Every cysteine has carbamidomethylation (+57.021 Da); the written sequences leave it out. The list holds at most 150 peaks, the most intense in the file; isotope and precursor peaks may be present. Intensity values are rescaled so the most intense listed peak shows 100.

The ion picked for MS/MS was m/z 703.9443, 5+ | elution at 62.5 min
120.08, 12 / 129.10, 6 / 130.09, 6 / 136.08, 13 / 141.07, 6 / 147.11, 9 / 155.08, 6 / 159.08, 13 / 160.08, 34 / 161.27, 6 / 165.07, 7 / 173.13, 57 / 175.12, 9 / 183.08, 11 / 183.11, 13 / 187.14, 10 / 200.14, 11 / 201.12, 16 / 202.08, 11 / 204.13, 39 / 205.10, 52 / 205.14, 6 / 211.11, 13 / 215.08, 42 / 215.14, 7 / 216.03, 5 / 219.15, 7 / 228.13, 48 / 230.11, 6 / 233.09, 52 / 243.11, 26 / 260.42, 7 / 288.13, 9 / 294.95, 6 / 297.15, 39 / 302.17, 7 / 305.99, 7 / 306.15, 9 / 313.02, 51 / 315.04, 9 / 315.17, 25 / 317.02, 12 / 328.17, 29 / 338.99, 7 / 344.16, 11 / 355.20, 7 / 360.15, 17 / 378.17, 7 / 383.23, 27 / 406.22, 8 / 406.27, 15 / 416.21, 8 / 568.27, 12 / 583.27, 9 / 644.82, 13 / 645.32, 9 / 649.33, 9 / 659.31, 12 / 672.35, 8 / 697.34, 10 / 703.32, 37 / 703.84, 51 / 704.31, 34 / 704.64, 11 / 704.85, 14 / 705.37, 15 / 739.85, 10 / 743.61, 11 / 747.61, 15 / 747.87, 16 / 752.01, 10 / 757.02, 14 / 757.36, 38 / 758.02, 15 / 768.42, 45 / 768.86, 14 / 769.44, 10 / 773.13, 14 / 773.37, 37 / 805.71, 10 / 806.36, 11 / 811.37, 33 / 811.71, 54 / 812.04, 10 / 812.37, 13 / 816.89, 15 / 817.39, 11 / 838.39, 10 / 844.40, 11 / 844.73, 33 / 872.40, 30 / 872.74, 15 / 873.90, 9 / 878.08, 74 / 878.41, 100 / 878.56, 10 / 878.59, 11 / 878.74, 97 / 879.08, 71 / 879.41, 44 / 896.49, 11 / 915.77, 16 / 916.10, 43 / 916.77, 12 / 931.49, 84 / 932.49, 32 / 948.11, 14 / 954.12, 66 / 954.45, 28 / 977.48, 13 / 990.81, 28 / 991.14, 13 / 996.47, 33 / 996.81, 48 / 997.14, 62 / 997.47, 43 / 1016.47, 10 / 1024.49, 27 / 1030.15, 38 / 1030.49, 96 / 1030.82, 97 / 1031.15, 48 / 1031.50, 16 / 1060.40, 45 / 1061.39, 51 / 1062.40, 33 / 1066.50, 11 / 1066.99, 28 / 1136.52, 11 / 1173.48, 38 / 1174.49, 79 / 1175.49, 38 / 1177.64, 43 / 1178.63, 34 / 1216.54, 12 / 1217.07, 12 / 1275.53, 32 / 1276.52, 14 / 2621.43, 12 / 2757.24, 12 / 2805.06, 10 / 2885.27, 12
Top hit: INSLTGANITVYHTFHDEVDEYRRHWWR
Confidence: 99%
Elemental formula: C159H227N47O45 | Calculated monoisotopic mass: 3514.6919 Da | Bond coverage: 13 of 27 | From protein: DNA-dependent metalloprotease SPRTN (SPRTN, Q9H040) | Protein positions: 141-168 | Taxon: Homo sapiens | Observed mass: 3514.685 Da
Fragment assignments: 878.41 y19 3+ isotope, 1030.82 y24 3+ 2nd isotope, 878.74 y19 3+ 2nd isotope, 1030.49 y24 3+ isotope, 878.08 y19 3+, 879.08 y19 3+ 3rd isotope, 997.14 y23 3+ 2nd isotope, 811.71 y17 3+ isotope, 1031.15 y24 3+ 3rd isotope, 996.81 y23 3+ isotope, 228.13 b2, 997.47 y23 3+ 3rd isotope, 297.15 b3-H2O, 1030.15 y24 3+, 757.36 y16 3+ isotope, 811.37 y17 3+, 996.47 y23 3+, 315.17 b3, 915.77 y20 3+, 757.02 y16 3+, 644.82 y8 2+, 211.11 b2-NH3, 136.08 immonium Y, 1216.54 y17 2+, 120.08 immonium F, 1066.50 y15 2+, 200.14 a2, 844.40 y18 3+, 812.04 y17 3+ 2nd isotope, 873.90 y12 2+, 645.32 y8 2+ isotope, 175.12 y1

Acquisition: The sample originates from Homo sapiens. The peptides come from proteins digested with trypsin. Fragmentation used: HCD.